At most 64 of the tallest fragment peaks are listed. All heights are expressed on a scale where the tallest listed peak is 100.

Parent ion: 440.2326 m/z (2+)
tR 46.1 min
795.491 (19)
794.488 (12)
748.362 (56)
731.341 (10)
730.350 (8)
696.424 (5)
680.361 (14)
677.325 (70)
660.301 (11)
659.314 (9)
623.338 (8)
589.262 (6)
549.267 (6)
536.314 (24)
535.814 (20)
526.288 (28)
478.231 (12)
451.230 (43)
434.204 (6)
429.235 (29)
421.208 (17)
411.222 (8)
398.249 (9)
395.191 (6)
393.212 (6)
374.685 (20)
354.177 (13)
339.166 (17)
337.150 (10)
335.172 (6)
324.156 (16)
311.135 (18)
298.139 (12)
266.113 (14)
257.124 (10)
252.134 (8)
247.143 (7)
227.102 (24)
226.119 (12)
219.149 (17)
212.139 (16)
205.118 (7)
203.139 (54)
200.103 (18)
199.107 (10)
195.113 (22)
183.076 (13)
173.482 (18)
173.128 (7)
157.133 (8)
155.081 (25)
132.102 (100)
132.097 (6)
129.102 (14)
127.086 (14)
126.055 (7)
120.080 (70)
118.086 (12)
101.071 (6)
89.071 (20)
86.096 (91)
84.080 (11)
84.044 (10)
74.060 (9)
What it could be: {"AQGPPPEAL": "98%"}
Modified residues: none; Chemical formula: C39H62N10O13; Calculated mass: 878.4498 Da; Error: +1.0 ppm; Explained intensity: 64%; Bond coverage: 6 of 8; Order not fixed by the main ion series: A1-Q2, P6-E7
Assignments:
* 132.102 = y1
* 86.096 = imm L/I
* 677.325 = b7
* 748.362 = b8
* 203.139 = y2
* 451.230 = b5
* 429.235 = y4
* 526.288 = y5
* 155.081 = internal GP
* 227.102 = internal PE
* 195.113 = internal PP
* 200.103 = b2
* 421.208 = internal PPPE
* 324.156 = internal PPE
* 680.361 = y7
* 127.086 = internal GP-CO
* 183.076 = b2-NH3
* 354.177 = b4
* 298.139 = internal PEA
* 660.301 = b7-NH3
* 257.124 = b3
* 199.107 = internal PE-CO
* 84.044 = imm E-H2O
* 337.150 = b4-NH3
* 731.341 = b8-NH3
* 659.314 = b7-H2O
* 623.338 = y6
* 411.222 = y4-H2O
* 252.134 = internal GPP
* 730.350 = b8-H2O
* 395.191 = internal PPEA
* 434.204 = b5-NH3
* 101.071 = imm Q

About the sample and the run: Species: Homo sapiens. Sample details: run type: fraction series; strain: SK-N-MC expressing HLA-A*02:01; material: cells; health: Ewing sarcoma; treatment: interferon gamma; dose: 100 IU/mL; time: 24 h; extract: HLA class I peptides (bb7.2 immunoprecipitation); fraction: 2. Prep note: protease digestion skipped. Instrument = Orbitrap Fusion; fragmentation = HCD.